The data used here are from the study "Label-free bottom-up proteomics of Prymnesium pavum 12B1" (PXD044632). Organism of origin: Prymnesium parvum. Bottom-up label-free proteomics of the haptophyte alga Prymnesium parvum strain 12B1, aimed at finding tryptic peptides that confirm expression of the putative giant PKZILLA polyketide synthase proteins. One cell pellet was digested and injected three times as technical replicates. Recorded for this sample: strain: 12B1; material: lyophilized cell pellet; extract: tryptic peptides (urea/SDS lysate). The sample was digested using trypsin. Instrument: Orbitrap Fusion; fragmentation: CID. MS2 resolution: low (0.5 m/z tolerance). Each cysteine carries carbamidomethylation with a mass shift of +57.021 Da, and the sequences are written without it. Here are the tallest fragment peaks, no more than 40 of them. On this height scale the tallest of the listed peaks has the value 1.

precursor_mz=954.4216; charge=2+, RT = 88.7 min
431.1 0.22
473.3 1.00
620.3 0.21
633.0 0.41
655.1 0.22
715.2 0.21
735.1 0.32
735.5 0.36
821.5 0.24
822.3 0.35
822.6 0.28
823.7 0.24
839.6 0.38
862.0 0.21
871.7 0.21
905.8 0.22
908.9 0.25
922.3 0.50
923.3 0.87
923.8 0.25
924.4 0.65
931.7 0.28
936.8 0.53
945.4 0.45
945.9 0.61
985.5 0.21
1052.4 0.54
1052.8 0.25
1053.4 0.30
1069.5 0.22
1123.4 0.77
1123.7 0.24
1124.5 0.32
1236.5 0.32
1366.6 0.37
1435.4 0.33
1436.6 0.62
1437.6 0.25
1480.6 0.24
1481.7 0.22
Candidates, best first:
1) QLWDELAETSDM[Oxidation]PSNR (prob. 0.99)
Modified residues: oxidation on M12
Calculated monoisotopic mass: 1906.8367 Da
Precursor mass error: -4.2 ppm
Intensity explained: 43%
Backbone bonds with an ion: 9 of 15
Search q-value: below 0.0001
Source protein: Uncharacterized protein (AB1Y20_020104, A0AB34JWF3)
Protein positions: 100-115
Species: Prymnesium parvum
Observed mass: 1906.829 Da
Order not shown by the fragments: Q1-W3, D4-E5, P13-R16
Peak labels:
473.3	y4
620.3	y5
735.5	y6
822.3	y7
923.3	y8
1052.4	y9
1123.4	y10
1236.5	y11
1480.6	y13
985.5	b8
1435.4	b12
655.1	b5-NH3
1069.5	b9-NH3
945.4	prec-H2O++
1481.7	y13 13C